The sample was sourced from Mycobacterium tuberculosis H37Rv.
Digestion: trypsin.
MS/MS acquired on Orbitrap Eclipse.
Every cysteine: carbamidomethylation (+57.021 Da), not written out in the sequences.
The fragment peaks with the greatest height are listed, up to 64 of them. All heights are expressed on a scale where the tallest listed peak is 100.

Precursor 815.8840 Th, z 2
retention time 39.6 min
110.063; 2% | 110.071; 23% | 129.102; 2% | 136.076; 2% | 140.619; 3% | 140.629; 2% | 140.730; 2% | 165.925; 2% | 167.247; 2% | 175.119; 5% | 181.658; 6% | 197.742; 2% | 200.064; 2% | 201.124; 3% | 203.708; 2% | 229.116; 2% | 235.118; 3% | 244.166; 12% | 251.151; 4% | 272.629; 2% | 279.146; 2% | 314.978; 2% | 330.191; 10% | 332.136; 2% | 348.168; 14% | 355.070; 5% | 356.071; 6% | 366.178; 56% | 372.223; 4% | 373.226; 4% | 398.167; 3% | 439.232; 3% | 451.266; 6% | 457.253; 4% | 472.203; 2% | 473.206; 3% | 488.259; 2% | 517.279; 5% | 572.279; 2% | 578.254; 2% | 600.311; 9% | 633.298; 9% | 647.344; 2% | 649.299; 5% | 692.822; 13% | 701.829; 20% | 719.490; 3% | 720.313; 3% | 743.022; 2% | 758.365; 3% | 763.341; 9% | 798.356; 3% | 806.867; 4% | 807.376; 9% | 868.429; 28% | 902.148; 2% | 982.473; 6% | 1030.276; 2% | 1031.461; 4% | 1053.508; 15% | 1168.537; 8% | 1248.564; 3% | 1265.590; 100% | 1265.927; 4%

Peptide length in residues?
Residue count: 16.

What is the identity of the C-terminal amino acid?
Arginine, written R.

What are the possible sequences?
DLHPDANPGNPAAGER - 0.99

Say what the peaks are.
  1265.590 y13
  366.178 b3
  868.429 y9
  110.071 Imm-H
  701.829 y14++
  1053.508 y11
  348.168 b3-H2O
  692.822 y14-H2O++
  807.376 precursor-NH3++
  633.298 y13++
  600.311 y6
  763.341 b7
  1168.537 y12
  982.473 y10
  175.119 y1
  649.299 b6
  1031.461 b10
  251.151 LH internal
  1248.564 y13-NH3
  720.313 b15-NH3++
  398.167 PDAN internal
  758.365 y15++
  201.124 a2
  235.118 HP internal
  578.254 b5
  229.116 b2

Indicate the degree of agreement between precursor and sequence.
Expected m/z 815.8820; deviation +2.4 ppm.